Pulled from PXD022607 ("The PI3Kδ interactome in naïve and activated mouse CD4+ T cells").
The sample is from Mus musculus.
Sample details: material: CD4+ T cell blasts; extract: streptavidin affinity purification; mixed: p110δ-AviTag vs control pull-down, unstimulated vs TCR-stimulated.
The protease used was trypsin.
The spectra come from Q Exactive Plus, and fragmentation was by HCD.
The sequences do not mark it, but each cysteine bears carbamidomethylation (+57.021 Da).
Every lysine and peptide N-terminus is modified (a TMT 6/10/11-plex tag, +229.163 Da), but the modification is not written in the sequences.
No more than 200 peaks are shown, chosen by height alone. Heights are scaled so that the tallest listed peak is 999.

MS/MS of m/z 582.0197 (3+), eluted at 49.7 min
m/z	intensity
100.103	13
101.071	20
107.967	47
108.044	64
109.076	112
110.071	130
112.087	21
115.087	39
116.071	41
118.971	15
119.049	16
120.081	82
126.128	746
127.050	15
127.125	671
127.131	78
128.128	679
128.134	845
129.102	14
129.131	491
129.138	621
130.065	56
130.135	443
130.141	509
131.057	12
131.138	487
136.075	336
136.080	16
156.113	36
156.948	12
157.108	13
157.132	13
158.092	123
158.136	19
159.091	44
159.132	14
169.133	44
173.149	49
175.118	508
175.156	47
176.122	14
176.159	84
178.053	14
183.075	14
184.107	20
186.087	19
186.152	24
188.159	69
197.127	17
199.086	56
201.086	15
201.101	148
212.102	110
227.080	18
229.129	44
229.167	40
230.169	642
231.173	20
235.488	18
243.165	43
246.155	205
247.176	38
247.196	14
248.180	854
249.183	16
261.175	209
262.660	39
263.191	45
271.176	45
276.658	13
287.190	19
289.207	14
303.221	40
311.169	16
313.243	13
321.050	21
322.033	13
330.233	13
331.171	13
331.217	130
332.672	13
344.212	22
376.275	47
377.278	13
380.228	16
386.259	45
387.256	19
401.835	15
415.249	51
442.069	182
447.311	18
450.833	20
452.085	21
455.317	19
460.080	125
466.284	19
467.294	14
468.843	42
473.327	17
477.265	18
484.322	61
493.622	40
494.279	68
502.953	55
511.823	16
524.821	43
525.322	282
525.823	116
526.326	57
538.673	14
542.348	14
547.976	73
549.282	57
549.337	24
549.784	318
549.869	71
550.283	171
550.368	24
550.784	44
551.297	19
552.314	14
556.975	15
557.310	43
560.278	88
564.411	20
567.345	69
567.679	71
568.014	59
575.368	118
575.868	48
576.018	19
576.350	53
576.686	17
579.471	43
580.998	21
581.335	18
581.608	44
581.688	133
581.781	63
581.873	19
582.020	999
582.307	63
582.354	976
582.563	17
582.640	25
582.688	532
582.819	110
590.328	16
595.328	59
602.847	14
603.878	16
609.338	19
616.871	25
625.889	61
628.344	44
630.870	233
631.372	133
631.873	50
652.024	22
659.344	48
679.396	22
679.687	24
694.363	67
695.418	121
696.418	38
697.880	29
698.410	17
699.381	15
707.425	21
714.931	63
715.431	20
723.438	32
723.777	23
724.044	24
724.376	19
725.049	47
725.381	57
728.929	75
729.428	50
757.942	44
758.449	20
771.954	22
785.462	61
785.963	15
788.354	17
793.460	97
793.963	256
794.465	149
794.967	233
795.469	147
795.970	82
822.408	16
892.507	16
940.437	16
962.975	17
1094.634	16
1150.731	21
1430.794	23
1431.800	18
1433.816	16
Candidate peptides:
#1 TYTPKPNPVIR	99%
Chemical formula: C75[13C]8H136N18[15N]2O20; Bonds covered: 8 of 10; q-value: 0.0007; Protein: MAX gene-associated protein (Mga, A2AWL7); Observed mass: 1743.037 Da; Order not shown by the fragments: P4-K5, P6-N7
Fragment ions: Imm-R-NH3 at 112.087, tag reporter at 126.128, tag reporter at 127.125, tag reporter at 127.131, tag reporter at 128.128, tag reporter at 128.134, tag reporter at 129.131, tag reporter at 129.138, tag reporter at 130.135, tag reporter at 130.141, tag reporter at 131.138, Imm-Y at 136.075, y1-H2O at 157.108, y1-NH3 at 158.092, y1 at 175.118, y1 isotope at 176.122, intact tag at 230.169, intact tag isotope at 231.173, y2-NH3 at 271.176, a1 at 303.221, internal NPV at 311.169, b1 at 331.217, a2 at 466.284, y4-NH3 at 467.294, y4 at 484.322, b2 at 494.279, b5^2+ at 525.322, b5^2+ isotope at 525.823, b5^2+ 2nd isotope at 526.326, y8^2+ at 575.368, y8^2+ isotope at 575.868, parent-H2O^3+ at 576.018, parent-NH3^3+ at 576.350, parent-NH3^3+ isotope at 576.686, parent^3+ at 582.020, parent^3+ isotope at 582.354, parent^3+ 2nd isotope at 582.688, b3 at 595.328, y9^2+ at 625.889, b7^2+ at 630.870, b7^2+ isotope at 631.372, b7^2+ 2nd isotope at 631.873, b8^2+ at 679.396, y6 at 695.418, y6 isotope at 696.418, y10-H2O^2+ at 698.410, y10^2+ at 707.425, b9^2+ at 728.929, b9^2+ isotope at 729.428